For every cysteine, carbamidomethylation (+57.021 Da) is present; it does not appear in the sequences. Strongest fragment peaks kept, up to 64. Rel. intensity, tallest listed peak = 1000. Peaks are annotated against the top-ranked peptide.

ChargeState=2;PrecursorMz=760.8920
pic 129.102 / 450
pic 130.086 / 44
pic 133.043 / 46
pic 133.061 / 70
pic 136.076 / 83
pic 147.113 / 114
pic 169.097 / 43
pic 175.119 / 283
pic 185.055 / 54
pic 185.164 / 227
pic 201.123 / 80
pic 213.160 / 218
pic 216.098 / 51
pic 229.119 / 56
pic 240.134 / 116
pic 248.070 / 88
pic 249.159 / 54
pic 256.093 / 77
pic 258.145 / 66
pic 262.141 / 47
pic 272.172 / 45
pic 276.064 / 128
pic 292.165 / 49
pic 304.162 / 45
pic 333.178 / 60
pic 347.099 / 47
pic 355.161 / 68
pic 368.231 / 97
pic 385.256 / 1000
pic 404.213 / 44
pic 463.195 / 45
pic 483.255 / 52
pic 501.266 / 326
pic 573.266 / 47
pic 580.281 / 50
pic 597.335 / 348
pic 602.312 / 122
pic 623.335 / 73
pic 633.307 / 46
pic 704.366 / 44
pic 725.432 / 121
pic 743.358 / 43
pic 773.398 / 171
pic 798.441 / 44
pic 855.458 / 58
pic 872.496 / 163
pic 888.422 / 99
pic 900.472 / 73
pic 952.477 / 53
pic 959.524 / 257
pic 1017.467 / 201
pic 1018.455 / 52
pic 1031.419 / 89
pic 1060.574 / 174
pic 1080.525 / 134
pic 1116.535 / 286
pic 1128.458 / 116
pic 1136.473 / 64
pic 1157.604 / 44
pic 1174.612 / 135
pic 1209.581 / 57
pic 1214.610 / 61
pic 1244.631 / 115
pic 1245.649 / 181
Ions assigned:
y1 175.119
y6 773.398
y7 888.422
y8 1017.467
y9 1116.535
y10 1244.631
a2 249.159
immonium C(cam) 133.043
immonium Y 136.076
Rank 1: IYKVEDCPELVR (99%)
Mods: only the fixed ones
Theoretical neutral mass: 1519.7705 Da
Intensity explained: 17%
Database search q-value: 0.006
Source protein: NADH dehydrogenase [ubiquinone] 1 beta subcomplex subunit 3 (g.4466, A0A1B6GHE9)
Protein positions: 18-29
Residues whose order the peaks leave open: I1-Y2, C7-V11

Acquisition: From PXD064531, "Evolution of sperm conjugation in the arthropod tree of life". Recorded for this sample: organism: Cuerna striata; material: spermatostyles (pooled from several males); extract: SDS-PAGE gel slice, in-gel tryptic digest; fraction: gel slice 3. Enzymatic digestion was performed using trypsin. What were the spectra measured on? Orbitrap Fusion Lumos.